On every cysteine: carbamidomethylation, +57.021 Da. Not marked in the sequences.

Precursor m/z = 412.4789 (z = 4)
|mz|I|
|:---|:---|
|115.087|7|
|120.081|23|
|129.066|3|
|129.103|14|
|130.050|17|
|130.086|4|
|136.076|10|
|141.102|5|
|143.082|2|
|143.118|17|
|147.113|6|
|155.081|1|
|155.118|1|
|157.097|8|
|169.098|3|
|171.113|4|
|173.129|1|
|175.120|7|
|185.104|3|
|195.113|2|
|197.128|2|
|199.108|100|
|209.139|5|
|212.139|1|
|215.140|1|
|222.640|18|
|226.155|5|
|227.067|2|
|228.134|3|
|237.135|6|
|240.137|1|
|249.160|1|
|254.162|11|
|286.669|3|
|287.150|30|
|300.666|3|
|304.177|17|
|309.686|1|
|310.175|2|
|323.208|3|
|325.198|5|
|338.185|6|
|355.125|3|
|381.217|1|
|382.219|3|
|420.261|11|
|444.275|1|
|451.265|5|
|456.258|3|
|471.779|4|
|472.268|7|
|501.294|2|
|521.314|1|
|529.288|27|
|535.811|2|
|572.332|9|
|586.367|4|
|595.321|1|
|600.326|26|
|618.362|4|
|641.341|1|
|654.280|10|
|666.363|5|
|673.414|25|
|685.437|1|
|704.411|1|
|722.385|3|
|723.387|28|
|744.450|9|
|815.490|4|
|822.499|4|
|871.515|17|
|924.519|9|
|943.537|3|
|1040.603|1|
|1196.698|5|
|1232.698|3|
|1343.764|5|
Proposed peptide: GLGLRENGIGTKFER (very likely, 90%)
Mods: none | Molecular formula: C71H119N23O22 | Precursor mass error: -2.1 ppm | Share of listed intensity explained: 16% | Cleavages seen: 6 of 14 | Protein's organism: Mus musculus | Order not fixed by the main ion series: G1-L2, L4-R5, E6-K12
What each peak is:
175.12: y1
171.11: b2
228.13: b3
249.16: b5++
1196.70: b12
1343.76: b13
323.21: b4-H2O
722.39: b7-H2O
723.39: b7-NH3
143.12: a2
120.08: immonium F

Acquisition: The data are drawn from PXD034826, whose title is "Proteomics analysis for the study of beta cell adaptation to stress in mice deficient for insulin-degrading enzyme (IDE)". Sample: Mus musculus. The enzyme used for digestion was trypsin. Spectrometer: timsTOF. The peak lists were processed by MaxQuant, which moves fragments of known charge to their 1+ m/z.